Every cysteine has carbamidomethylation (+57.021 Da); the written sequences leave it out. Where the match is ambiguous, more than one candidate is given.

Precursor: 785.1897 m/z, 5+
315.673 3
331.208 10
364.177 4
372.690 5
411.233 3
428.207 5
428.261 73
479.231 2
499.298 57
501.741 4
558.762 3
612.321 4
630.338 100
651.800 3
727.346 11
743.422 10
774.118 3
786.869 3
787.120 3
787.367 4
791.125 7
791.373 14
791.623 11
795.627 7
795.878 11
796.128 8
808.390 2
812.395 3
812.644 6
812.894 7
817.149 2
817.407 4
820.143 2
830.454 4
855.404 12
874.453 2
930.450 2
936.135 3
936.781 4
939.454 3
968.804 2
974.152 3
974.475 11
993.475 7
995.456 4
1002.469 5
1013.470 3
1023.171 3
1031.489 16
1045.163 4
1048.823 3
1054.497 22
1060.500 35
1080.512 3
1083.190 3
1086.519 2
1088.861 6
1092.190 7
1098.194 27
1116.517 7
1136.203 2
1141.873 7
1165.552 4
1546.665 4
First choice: GGVRGGQDQFNWEDVKTDKQRENYLGNSLMAPVGR
Assignment confidence: very strong
Formula: C167H261N53O55S; Theoretical neutral mass: 3920.8976 Da; Share of listed intensity explained: 72%; Bonds covered: 17 of 34; Source protein: Multiple myeloma tumor-associated protein 2 (MMTAG2, Q9BU76); Location: 7-41; Protein's organism: Homo sapiens; Measured neutral mass: 3920.912 Da; Order not fixed by the main ion series: G1-Q7, E13-D14, V15-D18, K19-Y24, V33-R35
What each peak is: 315.673 y6++ | 331.208 y3 | 364.177 b8++ | 411.233 y4-NH3 | 428.207 b9++ | 428.261 y4 | 499.298 y5 | 501.741 b10++ | 558.762 b11++ | 612.321 b7 | 630.338 y6 | 651.800 b12++ | 727.346 b8 | 743.422 y7 | 830.454 y8 | 855.404 b9 | 936.135 y24+++ | 936.781 b24+++ | 974.152 y25+++ | 974.475 b25+++ | 993.475 b26+++ | 995.456 b18++ | 1002.469 b10 | 1023.171 y26+++ | 1031.489 b27+++ | 1060.500 b28+++ | 1098.194 b29+++ | 1116.517 b11 | 1141.873 b30+++ | 1165.552 b31+++ | 1546.665 b14

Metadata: The origin of the sample is Homo sapiens. Enzyme used for proteolysis: trypsin. MS/MS fragmentation: HCD.